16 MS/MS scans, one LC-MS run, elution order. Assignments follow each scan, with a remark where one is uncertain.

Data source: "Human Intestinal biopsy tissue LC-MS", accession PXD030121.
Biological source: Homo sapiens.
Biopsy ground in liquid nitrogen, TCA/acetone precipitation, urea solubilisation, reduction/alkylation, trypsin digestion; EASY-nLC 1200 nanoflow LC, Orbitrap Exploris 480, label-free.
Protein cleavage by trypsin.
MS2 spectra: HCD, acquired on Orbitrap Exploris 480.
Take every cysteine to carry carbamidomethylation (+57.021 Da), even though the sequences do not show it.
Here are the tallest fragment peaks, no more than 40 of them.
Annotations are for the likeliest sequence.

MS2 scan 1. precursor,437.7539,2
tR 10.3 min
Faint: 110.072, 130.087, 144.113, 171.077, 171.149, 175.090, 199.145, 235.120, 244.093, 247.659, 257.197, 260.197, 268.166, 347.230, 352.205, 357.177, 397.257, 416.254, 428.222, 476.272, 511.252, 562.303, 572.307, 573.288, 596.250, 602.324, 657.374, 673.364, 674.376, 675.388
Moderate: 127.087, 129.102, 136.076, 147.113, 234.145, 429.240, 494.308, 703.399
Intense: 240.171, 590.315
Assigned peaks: 147.11 y1; 234.15 y2; 347.23 y3; 476.27 y4; 590.32 y5; 703.40 y6; 352.21 y6^2+; 129.10 y1-18; 130.09 y1-17; 572.31 y5-18; 573.29 y5-17; 268.17 b2-17; 511.25 b4-17; 144.11 a1; 257.20 a2; 429.24 p-17^2+; 244.09 int(NE); 357.18 int(LNE)
Matches: {"K[+43.0058]LNEISK": "85%", "[+43.0058]-KLNEISK": "5%"}

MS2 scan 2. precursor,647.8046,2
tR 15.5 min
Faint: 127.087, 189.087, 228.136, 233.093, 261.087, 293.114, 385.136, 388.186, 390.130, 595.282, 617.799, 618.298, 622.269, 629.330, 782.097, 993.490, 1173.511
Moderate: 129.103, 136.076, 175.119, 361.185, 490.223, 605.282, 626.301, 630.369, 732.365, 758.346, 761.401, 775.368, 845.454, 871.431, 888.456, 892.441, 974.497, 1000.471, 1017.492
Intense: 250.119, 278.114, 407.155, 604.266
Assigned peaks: 175.12 y1; 361.19 y3; 490.22 y4; 604.27 y5; 775.37 y6; 388.19 y6^2+; 888.46 y7; 1017.49 y8; 278.11 b2; 407.16 b3; 758.35 y6-17; 871.43 y7-17; 1000.47 y8-17; 261.09 b2-17; 390.13 b3-17; 250.12 a2; 293.11 int(YE); 136.08 Imm-Y
Matches: {"NYEIK[+43.0058]NEADR": "90%"}

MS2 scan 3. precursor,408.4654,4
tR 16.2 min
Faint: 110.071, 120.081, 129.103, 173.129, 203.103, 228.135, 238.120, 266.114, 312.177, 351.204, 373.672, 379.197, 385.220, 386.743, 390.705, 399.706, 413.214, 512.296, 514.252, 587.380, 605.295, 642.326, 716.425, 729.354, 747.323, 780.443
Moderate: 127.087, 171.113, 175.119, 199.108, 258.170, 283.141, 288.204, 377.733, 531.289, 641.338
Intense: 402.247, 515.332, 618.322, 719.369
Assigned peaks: 175.12 y1; 288.20 y2; 402.25 y3; 531.29 y4; 618.32 y5; 385.22 y3-17; 729.35 y6-18
Matches: {"EKEEVIRESENIR": "90%"}

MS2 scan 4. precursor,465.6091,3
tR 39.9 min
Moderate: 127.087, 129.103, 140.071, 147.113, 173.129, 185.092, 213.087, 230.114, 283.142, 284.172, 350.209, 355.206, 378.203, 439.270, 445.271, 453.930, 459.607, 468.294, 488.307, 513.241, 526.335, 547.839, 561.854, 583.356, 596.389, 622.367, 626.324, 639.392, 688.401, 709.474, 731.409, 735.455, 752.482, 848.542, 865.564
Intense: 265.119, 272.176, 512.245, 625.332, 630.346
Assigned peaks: 147.11 y1; 284.17 y2; 355.21 y3; 468.29 y4; 639.39 y5; 752.48 y6; 865.56 y7; 547.84 y9^2+; 583.36 y10^2+; 230.11 b2; 129.10 y1-18; 622.37 y5-17; 735.46 y6-17; 848.54 y7-17; 213.09 b2-17; 283.14 b3-18; 512.25 b5-18; 625.33 b6-18; 459.61 p-18^3+; 526.34 int(QLLK[+43.0058])
Matches: {"QTATQLLK[+43.0058]LAHK": "85%"}

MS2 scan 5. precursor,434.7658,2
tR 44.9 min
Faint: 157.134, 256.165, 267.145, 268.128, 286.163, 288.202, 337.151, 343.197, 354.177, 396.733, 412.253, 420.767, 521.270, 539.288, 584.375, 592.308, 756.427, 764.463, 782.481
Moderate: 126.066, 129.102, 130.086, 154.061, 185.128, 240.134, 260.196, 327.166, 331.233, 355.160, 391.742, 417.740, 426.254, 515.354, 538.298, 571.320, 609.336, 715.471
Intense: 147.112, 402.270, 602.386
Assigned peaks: no assignments
Matches: no confident match

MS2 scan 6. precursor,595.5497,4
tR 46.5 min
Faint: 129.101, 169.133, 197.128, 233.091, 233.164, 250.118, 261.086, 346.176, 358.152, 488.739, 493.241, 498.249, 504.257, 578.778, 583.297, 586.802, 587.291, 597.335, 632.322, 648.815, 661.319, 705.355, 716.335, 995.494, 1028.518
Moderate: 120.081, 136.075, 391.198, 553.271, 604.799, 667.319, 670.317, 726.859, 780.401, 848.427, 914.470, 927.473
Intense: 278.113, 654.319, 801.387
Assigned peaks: 504.26 y4; 667.32 y5; 780.40 y6; 927.47 y7; 604.80 b10^2+; 670.32 b11^2+; 726.86 b12^2+; 129.10 y1-18; 661.32 b11-18^2+; 848.43 b14-17^2+; 358.15 int(YGH); 120.08 Imm-F; 136.08 Imm-Y
Matches: {"HLK[+43.0058]TKPSDEEMLFIYGHYK": "15%", "HLKTK[+43.0058]PSDEEMLFIYGHYK": "15%", "[+43.0058]-HLKTKPSDEEMLFIYGHYK": "5%"}

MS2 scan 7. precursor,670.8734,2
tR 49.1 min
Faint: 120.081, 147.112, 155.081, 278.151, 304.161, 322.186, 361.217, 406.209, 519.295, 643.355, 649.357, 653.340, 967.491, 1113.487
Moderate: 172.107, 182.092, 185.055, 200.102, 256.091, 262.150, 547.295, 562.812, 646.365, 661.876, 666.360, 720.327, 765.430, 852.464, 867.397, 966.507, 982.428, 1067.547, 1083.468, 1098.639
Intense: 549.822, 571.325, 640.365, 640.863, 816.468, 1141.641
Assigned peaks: 262.15 y2; 361.22 y3; 547.30 y4; 646.37 y5; 816.47 y7; 1141.64 y10; 571.33 y10^2+; 200.10 b2; 562.81 y10-17^2+; 182.09 b2-18; 172.11 a2; 155.08 int(PG)
Matches: {"QAPGK[+43.0058]GLVWVSR": "85%"}

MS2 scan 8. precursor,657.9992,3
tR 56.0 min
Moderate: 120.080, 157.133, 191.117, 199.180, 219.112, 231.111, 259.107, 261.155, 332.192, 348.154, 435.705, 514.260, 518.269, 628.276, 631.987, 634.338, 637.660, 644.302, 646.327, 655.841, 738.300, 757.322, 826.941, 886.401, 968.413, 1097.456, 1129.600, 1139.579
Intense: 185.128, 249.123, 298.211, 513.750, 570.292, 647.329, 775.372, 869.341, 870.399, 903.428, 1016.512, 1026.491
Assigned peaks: 628.28 y5; 757.32 y6; 870.40 y7; 435.71 y7^2+; 1026.49 y9; 513.75 y9^2+; 1139.58 y10; 570.29 y10^2+; 655.84 y11^2+; 647.33 y11-17^2+; 259.11 b2-18; 644.30 b6-18; 249.12 a2; 120.08 Imm-F
Matches: {"EFGTNIK[+43.0058]LGVIEDHSNR": "40%"}

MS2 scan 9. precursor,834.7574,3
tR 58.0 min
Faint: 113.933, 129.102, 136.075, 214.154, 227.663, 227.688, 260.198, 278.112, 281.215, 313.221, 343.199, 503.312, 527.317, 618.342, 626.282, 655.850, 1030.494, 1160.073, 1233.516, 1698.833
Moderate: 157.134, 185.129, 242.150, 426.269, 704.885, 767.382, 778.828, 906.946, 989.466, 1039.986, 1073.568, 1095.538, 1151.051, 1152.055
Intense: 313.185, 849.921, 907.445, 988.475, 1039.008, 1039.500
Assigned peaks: 260.20 y2; 503.31 y5; 618.34 y6; 1073.57 y10; 1698.83 y16; 849.92 y16^2+; 906.95 y17^2+; 988.48 y18^2+; 1039.01 y19^2+; 1095.54 y20^2+; 185.13 b2; 313.19 b3; 426.27 b4; 527.32 b5; 129.10 y1-18; 1030.49 y19-17^2+; 1151.05 y21-17^2+; 157.13 a2; 214.15 int(IQ-28); 242.15 int(IQ); 278.11 int(YN); 343.20 int(QLT); 136.08 Imm-Y; 907.45 y17^2+ 13C; 1039.50 y19^2+ 13C
Matches: {"AIQLTYNPD[-18.0106]ESSKPNMIDAATLK": "15%", "AIQLTYNPDES[-18.0106]SKPNMIDAATLK": "10%", "AIQLTYNPDESS[-18.0106]KPNMIDAATLK": "10%", "AIQLTYNPDE[-18.0106]SSKPNMIDAATLK": "5%"}

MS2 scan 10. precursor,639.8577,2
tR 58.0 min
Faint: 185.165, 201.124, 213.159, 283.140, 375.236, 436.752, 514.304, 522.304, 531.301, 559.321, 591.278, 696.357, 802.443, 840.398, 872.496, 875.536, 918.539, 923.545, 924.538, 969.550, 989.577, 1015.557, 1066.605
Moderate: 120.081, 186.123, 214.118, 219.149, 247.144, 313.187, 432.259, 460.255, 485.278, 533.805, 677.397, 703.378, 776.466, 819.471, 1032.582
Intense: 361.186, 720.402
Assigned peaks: 375.24 y3; 522.30 y4; 720.40 y6; 819.47 y7; 918.54 y8; 1032.58 y9; 247.14 b2; 361.19 b3; 460.26 b4; 559.32 b5; 703.38 y6-17; 802.44 y7-17; 1015.56 y9-17; 219.15 a2; 432.26 a4; 186.12 int(VN-28); 214.12 int(VN); 313.19 int(VNV); 120.08 Imm-F
Matches: {"FVNVVPTFGK[+43.0058]K": "70%", "FVNVVPTFGKK[+43.0058]": "20%"}

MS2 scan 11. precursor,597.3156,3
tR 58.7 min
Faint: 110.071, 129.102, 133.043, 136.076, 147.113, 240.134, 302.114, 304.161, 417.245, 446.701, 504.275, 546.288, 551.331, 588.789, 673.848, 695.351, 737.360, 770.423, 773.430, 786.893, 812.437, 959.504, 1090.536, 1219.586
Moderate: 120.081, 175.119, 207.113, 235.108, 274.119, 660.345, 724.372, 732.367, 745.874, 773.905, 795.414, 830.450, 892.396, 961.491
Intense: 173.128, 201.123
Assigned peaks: 175.12 y1; 304.16 y2; 417.25 y3; 504.28 y4; 812.44 y6; 959.50 y7; 1090.54 y8; 1219.59 y9; 695.35 y11^2+; 745.87 y12^2+; 795.41 y13^2+; 201.12 b2; 737.36 y12-17^2+; 786.89 y13-17^2+; 173.13 a2; 110.07 Imm-H; 120.08 Imm-F
Matches: {"TVVTGIEMFHK[+43.0058]SLER": "90%"}

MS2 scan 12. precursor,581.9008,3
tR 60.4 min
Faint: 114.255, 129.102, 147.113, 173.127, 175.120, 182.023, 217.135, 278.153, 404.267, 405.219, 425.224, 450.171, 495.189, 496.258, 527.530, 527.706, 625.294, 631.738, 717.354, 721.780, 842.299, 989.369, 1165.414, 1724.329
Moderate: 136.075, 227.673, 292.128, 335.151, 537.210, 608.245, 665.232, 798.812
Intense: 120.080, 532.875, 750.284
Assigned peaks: 175.12 y1; 335.15 y2; 450.17 y3; 537.21 y4; 608.25 y5; 665.23 y10^2+; 721.78 y11^2+; 750.28 y12^2+; 798.81 y13^2+; 532.88 y13^3+; 989.37 b8; 217.14 a2; 120.08 Imm-F; 136.08 Imm-Y
Matches: {"FPGLCDYNFASDCR, carrying a sodium ion in place of a proton (+21.982 Da) at an undetermined site": "90%"}

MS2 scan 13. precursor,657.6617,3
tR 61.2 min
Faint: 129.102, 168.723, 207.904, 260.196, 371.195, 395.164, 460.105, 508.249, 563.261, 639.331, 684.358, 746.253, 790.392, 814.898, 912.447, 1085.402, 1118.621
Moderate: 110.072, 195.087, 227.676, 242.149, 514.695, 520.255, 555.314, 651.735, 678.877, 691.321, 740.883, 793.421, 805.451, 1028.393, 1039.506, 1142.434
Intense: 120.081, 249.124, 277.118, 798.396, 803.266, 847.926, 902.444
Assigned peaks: 563.26 y4; 902.44 y7; 1039.51 y8; 520.26 y8^2+; 740.88 y12^2+; 798.40 y13^2+; 847.93 y14^2+; 912.45 y15^2+; 277.12 b2; 249.12 a2; 110.07 Imm-H; 120.08 Imm-F
Matches: {"FEVN[+0.9840]NTILHPEIVECR": "80%", "FEVNN[+0.9840]TILHPEIVECR": "5%"}

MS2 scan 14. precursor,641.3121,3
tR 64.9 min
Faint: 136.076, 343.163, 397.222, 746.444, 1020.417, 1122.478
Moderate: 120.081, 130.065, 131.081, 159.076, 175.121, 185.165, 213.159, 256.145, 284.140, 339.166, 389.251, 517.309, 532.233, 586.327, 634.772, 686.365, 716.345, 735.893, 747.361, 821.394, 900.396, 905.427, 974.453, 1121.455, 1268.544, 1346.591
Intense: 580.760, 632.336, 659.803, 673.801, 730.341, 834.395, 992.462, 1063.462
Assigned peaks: 175.12 y1; 1020.42 y8; 1121.46 y9; 1268.54 y10; 634.77 y10^2+; 213.16 b2; 185.17 a2; 120.08 Imm-F
Matches: {"LVQDVVFTDEMAHFDR": "75%"}

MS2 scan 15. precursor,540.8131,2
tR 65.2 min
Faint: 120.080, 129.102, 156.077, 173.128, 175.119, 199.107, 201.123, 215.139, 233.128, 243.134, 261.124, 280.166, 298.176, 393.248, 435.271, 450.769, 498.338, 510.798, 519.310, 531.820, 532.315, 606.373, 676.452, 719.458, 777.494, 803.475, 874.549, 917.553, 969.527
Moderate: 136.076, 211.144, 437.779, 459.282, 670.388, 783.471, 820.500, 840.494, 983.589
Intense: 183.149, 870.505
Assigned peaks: 175.12 y1; 435.27 y3; 606.37 y4; 719.46 y5; 820.50 y6; 917.55 y7; 459.28 y7^2+; 261.12 b2; 803.48 y6-17; 450.77 y7-17^2+; 233.13 a2; 120.08 Imm-F; 136.08 Imm-Y
Matches: {"YPTLK[+43.0058]IFR": "65%", "YPTLK[+43.0058]LFR": "20%"}

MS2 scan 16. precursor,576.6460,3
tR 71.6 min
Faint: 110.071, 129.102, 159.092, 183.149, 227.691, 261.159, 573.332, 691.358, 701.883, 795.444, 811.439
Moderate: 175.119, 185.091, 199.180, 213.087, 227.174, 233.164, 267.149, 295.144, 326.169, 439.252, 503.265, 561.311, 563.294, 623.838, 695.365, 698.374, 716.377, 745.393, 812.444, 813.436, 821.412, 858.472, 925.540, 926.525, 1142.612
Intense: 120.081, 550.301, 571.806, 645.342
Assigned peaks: 175.12 y1; 561.31 y4; 698.37 y5; 1142.61 y9; 571.81 y9^2+; 645.34 y10^2+; 701.88 y11^2+; 213.09 b2; 326.17 b3; 439.25 b4; 563.29 y9-17^2+; 185.09 a2; 199.18 int(IL-28); 227.17 int(IL); 233.16 int(LF-28); 261.16 int(LF); 110.07 Imm-H; 120.08 Imm-F
Matches: {"DPILFPSFIHSQK[+43.0058]R": "85%"}